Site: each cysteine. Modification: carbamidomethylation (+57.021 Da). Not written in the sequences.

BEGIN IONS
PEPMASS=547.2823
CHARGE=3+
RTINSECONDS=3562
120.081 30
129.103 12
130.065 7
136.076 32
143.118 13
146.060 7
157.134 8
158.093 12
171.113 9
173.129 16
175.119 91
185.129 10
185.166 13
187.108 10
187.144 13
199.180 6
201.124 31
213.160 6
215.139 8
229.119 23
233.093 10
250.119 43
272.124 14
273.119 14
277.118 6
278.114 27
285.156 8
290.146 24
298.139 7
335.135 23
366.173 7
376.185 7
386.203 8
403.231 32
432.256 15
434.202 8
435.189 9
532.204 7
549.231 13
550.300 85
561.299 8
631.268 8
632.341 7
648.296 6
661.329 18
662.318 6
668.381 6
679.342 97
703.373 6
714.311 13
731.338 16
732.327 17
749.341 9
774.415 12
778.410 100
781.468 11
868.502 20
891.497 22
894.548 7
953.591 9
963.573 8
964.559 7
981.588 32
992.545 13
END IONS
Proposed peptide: NYGVDVTIVEFLDR, 0.99
Modifications: none
Calculated mass: 1638.8253 Da
Mass error: -0.2 ppm
Matched intensity: 77%
Bond coverage: 12 of 13
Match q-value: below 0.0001
From protein: Dihydrolipoyl dehydrogenase (lpd, Q0RJR2)
Position in protein: 178-191
Taxon: Frankia alni
Neutral mass: 1638.825 Da
Residues whose order the peaks leave open: N1-Y2
Marked peaks:
| m/z | ion |
|---|---|
| 120.081 | imm F |
| 136.076 | imm Y |
| 158.093 | y1-NH3 |
| 173.129 | VT-CO internal |
| 175.119 | y1 |
| 185.166 | IV-CO internal |
| 187.144 | TI-CO internal |
| 201.124 | VT internal |
| 213.160 | IV internal |
| 215.139 | TI internal |
| 229.119 | VE internal |
| 250.119 | a2 |
| 272.124 | GVD internal |
| 273.119 | y2-NH3 |
| 277.118 | EF internal |
| 278.114 | b2 |
| 290.146 | y2 |
| 335.135 | b3 |
| 376.185 | VEF internal |
| 386.203 | y3-NH3 |
| 403.231 | y3 |
| 434.202 | b4 |
| 435.189 | YGVD internal |
| 532.204 | b5-NH3 |
| 549.231 | b5 |
| 550.300 | y4 |
| 631.268 | b6-NH3 |
| 648.296 | b6 |
| 661.329 | y5-H2O |
| 662.318 | y5-NH3 |
| 679.342 | y5 |
| 731.338 | b7-H2O |
| 732.327 | b7-NH3 |
| 749.341 | b7 |
| 778.410 | y6 |
| 891.497 | y7 |
| 992.545 | y8 |

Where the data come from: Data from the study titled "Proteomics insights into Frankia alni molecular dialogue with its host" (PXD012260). The biological source of the sample is Frankia alni ACN14a. Recorded for this sample: strain: ACN14a. The digestion used trypsin. The instrument used was Q Exactive.